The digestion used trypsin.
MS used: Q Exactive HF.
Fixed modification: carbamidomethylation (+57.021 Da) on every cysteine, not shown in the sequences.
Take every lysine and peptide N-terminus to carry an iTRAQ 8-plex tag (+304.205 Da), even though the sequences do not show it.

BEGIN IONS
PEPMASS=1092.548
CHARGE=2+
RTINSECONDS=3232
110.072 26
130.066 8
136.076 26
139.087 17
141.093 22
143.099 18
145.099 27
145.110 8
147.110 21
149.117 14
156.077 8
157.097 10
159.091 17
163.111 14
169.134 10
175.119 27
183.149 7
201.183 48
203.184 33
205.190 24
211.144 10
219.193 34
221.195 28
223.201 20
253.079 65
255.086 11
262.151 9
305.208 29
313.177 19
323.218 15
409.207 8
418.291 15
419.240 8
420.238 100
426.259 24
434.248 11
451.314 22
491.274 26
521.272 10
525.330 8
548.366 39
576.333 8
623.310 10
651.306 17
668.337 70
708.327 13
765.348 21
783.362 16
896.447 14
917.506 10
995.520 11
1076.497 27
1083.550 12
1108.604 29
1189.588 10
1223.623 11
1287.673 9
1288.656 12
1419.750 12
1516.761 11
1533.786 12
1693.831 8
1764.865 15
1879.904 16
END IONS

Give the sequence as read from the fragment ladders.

The precursor, m/z 1092.548 with charge state 2+, has neutral mass 2183.081 Da.

Series: y; read from: C-terminus; start: water plus a proton (19.018):
y1 175.119: +156.101 = R
y2 262.151: +87.032 = S
y ion 521.272: +259.121 = a gap that this step does not resolve
y ion 668.337: +147.065 = F
y ion 783.362: +115.025 = D
y ion 896.447: +113.085 = L/I
y ion 995.520: +99.073 = V
y ion 1108.604: +113.084 = L/I
y ion 1223.623: +115.019 = D
y ion 1419.750: +196.127 = perhaps P + V (order unknown)
y ion 1533.786: +114.036 = tentatively N, or G + G
y ion 1693.831: +160.045 = C(+57.02)
y ion 1764.865: +71.034 = A
The whole peptide (MH+) lies 419.22 above the last y ion, matching D with the terminal +304.21

The b ions, taken from the N-terminus, build up from a proton (1.007):
b1 420.238: +419.231 = D with the terminal +304.21
b2 491.274: +71.036 = A
b3 651.306: +160.032 = C(+57.02)
b4 708.327: +57.021 = G
b5 765.348: +57.021 = G
b ion 1076.497: +311.149 = a gap that this step does not resolve
b ion 1189.588: +113.091 = L/I
b ion 1288.656: +99.068 = V
b ion 1516.761: +228.105 = perhaps D + L/I, or E + V, or M + P, or N + N (order unknown)

Result: DACGG(196.127 Da)DLVLDF(259.121 Da)SR, incomplete where a mass is shown. I and L are not distinguished.

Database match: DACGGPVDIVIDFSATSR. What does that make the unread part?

196.127 = PV (calculated 196.121)
259.121 = SAT (calculated 259.117)
Peptide mass: 2183.084 Da (calculated).

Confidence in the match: 99%
Ions assigned:
ion	m/z
y1	175.119
y2	262.151
b1	420.238
b2	491.274
y5	521.272
a3	623.310
b3	651.306
y6	668.337
b4	708.327
b5	765.348
y7	783.362
y8	896.447
y9	995.520
b8	1076.497
p-H2O++	1083.550
y10	1108.604
b9	1189.588
y11	1223.623
b10	1288.656
y13	1419.750
b12	1516.761
y15	1533.786
y16	1693.831
y17	1764.865